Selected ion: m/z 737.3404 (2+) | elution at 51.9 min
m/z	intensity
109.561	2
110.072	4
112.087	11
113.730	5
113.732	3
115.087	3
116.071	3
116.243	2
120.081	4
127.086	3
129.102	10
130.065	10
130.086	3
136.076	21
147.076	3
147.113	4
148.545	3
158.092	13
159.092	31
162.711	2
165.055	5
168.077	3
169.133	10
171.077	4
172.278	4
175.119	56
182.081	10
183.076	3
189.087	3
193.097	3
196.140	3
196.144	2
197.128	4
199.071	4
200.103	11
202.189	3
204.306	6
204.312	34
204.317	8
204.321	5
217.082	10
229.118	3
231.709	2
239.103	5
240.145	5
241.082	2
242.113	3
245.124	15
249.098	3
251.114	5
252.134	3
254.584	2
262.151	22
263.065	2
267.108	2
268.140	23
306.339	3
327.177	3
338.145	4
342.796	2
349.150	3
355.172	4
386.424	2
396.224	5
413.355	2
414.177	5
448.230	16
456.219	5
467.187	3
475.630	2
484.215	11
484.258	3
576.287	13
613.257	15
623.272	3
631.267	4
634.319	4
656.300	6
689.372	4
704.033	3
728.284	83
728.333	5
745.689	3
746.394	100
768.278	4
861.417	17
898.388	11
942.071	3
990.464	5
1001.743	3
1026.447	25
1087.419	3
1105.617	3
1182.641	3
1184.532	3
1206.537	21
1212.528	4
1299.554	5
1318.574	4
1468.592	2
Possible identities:
* [Gln->pyro-Glu]-QRSEEDGLQWSR, confident
Molecular formula: C61H92N20O23
Error: +1.2 ppm
Cleavages seen: 10 of 11
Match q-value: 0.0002
Measured neutral mass: 1472.666 Da
Peak identities:
* 112.087 = immonium R-NH3
* 158.092 = y1-NH3
* 159.092 = immonium W
* 175.119 = y1
* 189.087 = int(SE-CO)
* 199.071 = int(SE-H2O)
* 217.082 = int(SE)
* 240.145 = a2
* 245.124 = y2-NH3
* 251.114 = b2-NH3
* 262.151 = y2
* 268.140 = b2
* 327.177 = a3
* 338.145 = b3-NH3
* 355.172 = b3
* 448.230 = y3
* 456.219 = a4
* 467.187 = b4-NH3
* 484.215 = b4
* 576.287 = y4
* 613.257 = b5
* 689.372 = y5
* 728.284 = b6
* 728.333 = parent-H2O(2+)
* 746.394 = y6
* 768.278 = b7-NH3
* 861.417 = y7
* 898.388 = b8
* 990.464 = y8
* 1026.447 = b9
* 1184.532 = a10
* 1206.537 = y10
* 1212.528 = b10
* 1299.554 = b11

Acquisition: Proteins were cut into peptides with trypsin. The instrument used was Q Exactive.